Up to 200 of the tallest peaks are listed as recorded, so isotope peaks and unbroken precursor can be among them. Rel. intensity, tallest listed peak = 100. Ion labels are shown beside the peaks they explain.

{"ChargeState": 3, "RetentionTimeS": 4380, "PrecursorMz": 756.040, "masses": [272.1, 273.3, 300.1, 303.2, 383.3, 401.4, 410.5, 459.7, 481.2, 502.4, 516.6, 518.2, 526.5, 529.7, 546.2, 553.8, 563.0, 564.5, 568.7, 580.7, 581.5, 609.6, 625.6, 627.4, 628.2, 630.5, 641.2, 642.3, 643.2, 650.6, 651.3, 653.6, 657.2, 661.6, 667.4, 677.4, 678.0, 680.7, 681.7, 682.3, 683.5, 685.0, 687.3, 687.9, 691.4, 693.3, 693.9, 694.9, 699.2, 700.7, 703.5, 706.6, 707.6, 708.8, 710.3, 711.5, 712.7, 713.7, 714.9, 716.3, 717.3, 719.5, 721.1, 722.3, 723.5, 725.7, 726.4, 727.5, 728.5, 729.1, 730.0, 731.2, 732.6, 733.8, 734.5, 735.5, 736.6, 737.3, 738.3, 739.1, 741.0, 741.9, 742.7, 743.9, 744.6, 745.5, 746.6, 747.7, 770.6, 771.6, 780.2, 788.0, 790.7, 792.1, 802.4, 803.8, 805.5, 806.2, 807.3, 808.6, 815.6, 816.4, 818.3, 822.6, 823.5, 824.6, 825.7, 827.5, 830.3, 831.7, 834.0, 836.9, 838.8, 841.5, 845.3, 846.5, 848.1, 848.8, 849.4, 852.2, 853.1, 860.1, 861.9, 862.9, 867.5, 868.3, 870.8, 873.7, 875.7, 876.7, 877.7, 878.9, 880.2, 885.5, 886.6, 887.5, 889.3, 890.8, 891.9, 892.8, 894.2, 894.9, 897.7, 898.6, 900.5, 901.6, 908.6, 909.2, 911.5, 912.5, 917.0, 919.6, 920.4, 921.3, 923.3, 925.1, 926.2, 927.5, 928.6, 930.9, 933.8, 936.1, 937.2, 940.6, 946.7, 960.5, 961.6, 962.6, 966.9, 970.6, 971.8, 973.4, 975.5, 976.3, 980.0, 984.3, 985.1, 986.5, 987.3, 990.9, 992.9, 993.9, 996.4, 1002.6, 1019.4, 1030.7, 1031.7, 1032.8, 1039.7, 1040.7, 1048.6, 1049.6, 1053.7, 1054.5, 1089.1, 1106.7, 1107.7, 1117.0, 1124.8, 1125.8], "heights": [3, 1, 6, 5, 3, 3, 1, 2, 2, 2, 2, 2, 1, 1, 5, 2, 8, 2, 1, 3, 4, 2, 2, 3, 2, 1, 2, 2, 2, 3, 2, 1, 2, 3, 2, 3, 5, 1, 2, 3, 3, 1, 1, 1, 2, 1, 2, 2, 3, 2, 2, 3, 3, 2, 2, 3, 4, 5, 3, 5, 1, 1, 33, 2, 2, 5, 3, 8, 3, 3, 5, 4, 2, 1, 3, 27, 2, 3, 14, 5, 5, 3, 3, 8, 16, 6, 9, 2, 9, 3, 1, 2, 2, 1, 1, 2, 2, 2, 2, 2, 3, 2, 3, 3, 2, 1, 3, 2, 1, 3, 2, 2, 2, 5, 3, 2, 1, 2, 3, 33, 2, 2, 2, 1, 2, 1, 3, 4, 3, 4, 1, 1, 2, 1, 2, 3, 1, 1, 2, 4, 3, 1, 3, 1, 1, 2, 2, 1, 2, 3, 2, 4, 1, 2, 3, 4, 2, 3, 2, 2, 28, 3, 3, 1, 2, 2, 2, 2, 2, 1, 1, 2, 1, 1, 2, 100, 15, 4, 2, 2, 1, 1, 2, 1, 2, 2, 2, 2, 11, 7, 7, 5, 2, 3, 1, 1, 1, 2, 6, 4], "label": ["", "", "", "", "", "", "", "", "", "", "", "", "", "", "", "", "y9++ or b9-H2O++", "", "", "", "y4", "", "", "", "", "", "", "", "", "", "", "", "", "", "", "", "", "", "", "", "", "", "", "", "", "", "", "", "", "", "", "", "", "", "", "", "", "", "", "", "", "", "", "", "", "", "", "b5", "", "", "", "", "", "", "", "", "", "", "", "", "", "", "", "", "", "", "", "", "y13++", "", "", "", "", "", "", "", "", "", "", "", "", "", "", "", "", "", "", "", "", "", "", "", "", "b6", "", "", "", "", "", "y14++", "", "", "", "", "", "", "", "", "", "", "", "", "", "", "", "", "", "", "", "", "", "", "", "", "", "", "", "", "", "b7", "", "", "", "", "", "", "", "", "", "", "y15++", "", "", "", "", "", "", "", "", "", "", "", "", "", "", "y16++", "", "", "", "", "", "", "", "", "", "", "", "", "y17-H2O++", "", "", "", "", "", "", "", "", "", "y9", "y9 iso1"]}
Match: (cam)-LETYYNATEPVISFYDKR, 0.80
Observed mass: 2265.098 Da

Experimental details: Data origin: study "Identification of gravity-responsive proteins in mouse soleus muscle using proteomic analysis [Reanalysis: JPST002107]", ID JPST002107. Organism of origin: Mus musculus. The digestion used trypsin. Instrument = LTQ Orbitrap Elite; fragmentation = CID. Fragment m/z values are accurate only to about 0.5.